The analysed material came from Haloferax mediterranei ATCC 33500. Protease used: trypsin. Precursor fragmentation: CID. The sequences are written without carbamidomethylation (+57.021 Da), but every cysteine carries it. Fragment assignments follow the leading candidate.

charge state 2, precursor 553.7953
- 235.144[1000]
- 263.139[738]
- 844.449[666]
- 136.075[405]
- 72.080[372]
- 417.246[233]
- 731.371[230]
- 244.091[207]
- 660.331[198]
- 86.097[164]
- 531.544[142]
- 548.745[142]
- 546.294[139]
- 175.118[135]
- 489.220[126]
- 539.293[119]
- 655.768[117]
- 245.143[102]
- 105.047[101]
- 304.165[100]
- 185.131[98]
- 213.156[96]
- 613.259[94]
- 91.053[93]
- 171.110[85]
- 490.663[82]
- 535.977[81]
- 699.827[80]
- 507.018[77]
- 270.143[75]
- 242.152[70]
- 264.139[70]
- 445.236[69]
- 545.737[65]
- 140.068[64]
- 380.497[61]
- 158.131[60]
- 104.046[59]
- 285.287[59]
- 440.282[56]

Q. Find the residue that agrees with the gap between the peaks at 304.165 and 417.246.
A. It works out to 113.081, which fits leucine or isoleucine (L/I) (residue mass 113.084).

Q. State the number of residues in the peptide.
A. It contains 9 residues.

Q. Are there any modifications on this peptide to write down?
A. No modification to report.

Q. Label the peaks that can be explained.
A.
* 175.118 = y1+ +R
* 304.165 = y2+ +E
* 417.246 = y3+ +I
* 546.294 = y4+ +E
* 660.331 = y5+ +N
* 731.371 = y6+ +A
* 844.449 = y7+ +L
* 263.139 = b2+ +YV
* 235.144 = a2+
* 185.131 = int. LA
* 244.091 = int. NE
* 72.080 = imm. V
* 86.097 = imm. L/I
* 136.075 = imm. Y

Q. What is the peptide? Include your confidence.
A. YVLANEIER
Chance of being right: 0.99

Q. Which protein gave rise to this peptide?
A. Replication factor A (rpaA, I3R1A8), residues 286 to 294.

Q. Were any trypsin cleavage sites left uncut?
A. None were missed.